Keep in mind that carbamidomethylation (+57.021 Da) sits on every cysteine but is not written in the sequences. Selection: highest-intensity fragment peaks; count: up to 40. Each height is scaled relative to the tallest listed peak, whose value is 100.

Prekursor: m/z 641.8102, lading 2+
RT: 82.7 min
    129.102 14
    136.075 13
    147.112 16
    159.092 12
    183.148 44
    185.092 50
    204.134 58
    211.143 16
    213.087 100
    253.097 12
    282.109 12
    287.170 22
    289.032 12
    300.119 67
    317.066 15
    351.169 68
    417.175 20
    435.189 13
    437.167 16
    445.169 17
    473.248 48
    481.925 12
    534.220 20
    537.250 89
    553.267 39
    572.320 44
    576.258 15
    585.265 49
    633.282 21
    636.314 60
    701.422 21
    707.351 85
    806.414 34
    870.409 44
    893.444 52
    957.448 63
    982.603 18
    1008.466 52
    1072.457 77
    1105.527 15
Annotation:
m/z 147.11: y1
m/z 204.13: y2
m/z 351.17: y3
m/z 537.25: y4
m/z 636.31: y5
m/z 707.35: y6
m/z 870.41: y7
m/z 957.45: y8
m/z 585.27: y10++
m/z 211.14: b2
m/z 576.26: b5
m/z 129.10: y1-H2O
m/z 287.17: y3-CH4SO
m/z 473.25: y4-CH4SO
m/z 572.32: y5-CH4SO
m/z 806.41: y7-CH4SO
m/z 893.44: y8-CH4SO
m/z 1105.53: y10-CH4SO
m/z 553.27: y10-CH4SO++
m/z 183.15: a2
m/z 185.09: int(PD-CO)
m/z 213.09: int(PD)
m/z 282.11: int(PDS-H2O)
m/z 300.12: int(PDS)
m/z 437.17: int(DSYA)
m/z 534.22: int(PDSYA)
m/z 633.28: int(PDSYAV)
m/z 136.08: Y immonium
m/z 159.09: W immonium
Candidate: LPDSYAVWM[+15.9949]GK
Assignment confidence: confident, 99%
Runners-up: none close
Elemental formula: C59H87N13O17S
Monoisotopic mass: 1281.6064 Da
Explained intensity: 82%
Bond coverage: 10 of 10
Species: Chlamydomonas reinhardtii

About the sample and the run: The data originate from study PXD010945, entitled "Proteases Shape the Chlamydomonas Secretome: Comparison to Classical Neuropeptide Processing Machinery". Sample: Chlamydomonas reinhardtii. Experimental condition: material: soluble secretome of mating gametes; extract: SDS-PAGE gel slice, tryptic digest. Protein digestion was performed with trypsin. MS instrument: Orbitrap Fusion.